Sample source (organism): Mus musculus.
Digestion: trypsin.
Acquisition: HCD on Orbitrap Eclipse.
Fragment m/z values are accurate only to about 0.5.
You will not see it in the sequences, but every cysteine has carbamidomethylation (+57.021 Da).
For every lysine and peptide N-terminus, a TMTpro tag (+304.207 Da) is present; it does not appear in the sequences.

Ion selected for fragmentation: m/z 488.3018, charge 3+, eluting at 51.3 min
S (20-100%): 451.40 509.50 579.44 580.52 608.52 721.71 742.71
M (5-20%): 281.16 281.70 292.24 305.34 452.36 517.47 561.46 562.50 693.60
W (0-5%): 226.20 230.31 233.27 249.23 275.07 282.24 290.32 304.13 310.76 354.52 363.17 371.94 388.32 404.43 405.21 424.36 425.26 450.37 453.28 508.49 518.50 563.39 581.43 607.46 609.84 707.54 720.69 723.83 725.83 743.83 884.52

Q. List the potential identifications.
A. FGVIYQK
Probability correct: 99%
Alternative assignments: n/a

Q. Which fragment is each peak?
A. y2(2+) 290.32, y3(2+) 371.94, a1 424.36, y1 451.40, b2 509.50, y2-H2O 561.46, y2-NH3 562.50, y2-NH3 M+1 563.39, y2 579.44, b3 608.52, b4 721.71, y3 742.71, y3 M+1 743.83, b5 884.52

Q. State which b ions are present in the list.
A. b2, b3, b4 and b5.

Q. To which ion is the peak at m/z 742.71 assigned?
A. What appears at m/z 742.71 is y3, namely the last 3 residues (YQK), charge 1+.